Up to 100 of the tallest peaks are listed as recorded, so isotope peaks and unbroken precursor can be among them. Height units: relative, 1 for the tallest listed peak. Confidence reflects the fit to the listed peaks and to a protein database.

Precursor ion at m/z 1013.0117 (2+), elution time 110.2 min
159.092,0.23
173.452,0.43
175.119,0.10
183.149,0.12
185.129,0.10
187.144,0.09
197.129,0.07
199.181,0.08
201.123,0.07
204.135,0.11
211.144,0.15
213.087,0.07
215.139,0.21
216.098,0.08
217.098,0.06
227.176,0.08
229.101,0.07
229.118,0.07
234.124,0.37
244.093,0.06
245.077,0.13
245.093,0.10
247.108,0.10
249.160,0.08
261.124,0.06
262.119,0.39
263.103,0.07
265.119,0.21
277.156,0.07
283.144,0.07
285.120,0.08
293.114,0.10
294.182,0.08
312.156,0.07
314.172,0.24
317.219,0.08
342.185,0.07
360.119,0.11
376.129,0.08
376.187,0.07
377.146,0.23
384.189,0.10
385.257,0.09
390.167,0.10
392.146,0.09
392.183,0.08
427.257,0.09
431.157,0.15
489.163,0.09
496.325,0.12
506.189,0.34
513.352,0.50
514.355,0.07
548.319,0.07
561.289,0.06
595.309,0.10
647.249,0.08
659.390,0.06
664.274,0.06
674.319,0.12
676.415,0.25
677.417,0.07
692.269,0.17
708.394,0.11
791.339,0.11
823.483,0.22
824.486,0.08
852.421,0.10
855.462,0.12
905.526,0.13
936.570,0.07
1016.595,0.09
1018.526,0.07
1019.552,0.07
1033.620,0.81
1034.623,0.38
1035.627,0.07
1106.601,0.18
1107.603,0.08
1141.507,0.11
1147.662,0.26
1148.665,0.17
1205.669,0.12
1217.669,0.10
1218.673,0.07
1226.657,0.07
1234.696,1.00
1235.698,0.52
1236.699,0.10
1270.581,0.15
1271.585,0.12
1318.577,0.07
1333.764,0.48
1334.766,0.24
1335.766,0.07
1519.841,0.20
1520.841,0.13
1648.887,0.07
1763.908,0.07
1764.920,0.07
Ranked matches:
* NFDEWVSNPIFYPIRK (prob. 99%)
Mods: none; Formula: C97H137N23O25; Calculated monoisotopic mass: 2024.0156 Da; Share of listed intensity explained: 63%; Backbone bonds with an ion: 11 of 15; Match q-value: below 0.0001; Protein's organism: Fusobacterium nucleatum; Order taken from the database: N1-F2, P13-K16
Labelled peaks: 1234.696 [y10]; 1033.620 [y8]; 1235.698 [y10+i]; 513.352 [y4]; 1333.764 [y11]; 262.119 [b2]; 1034.623 [y8+i]; 234.124 [a2]; 506.189 [b4]; 1147.662 [y9]; 676.415 [y5]; 1334.766 [y11+i]; 159.092 [W immonium]; 377.146 [b3]; 823.483 [y6]; 1519.841 [y12]; 1148.665 [y9+i]; 692.269 [b5]; 211.144 [PI internal]; 431.157 [DEW internal]; 1520.841 [y12+i]; 245.077 [DE internal]; 496.325 [y4-17]; 183.149 [PI-28 internal]; 791.339 [b6]; 360.119 [b3-17]; 1236.699 [y10+2i]; 245.093 [b2-17]; 1217.669 [y10-17]; 392.146 [FDE internal]; 1016.595 [y8-17]; 489.163 [b4-17]; 824.486 [y6+i]; 1764.920 [y14+i]; 263.103 [FD internal]; 1335.766 [y11+2i]; 1648.887 [y13]; 1763.908 [y14]; 677.417 [y5+i]; 936.570 [y7]; 1035.627 [y8+2i]; 514.355 [y4+i]; 1218.673 [y10-17+i]; 664.274 [a5]; 261.124 [YP internal]; 659.390 [y5-17]

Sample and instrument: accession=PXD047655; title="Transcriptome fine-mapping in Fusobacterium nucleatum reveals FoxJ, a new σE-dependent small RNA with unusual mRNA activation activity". The sample was prepared from Fusobacterium nucleatum subsp. nucleatum ATCC 23726. Recorded for this sample: strain: ATCC 23726; material: cells; genome: NZ_CP028109.1. Proteolysis was carried out with trypsin. The mass spectrometer used was Orbitrap Fusion, with HCD as the fragmentation method.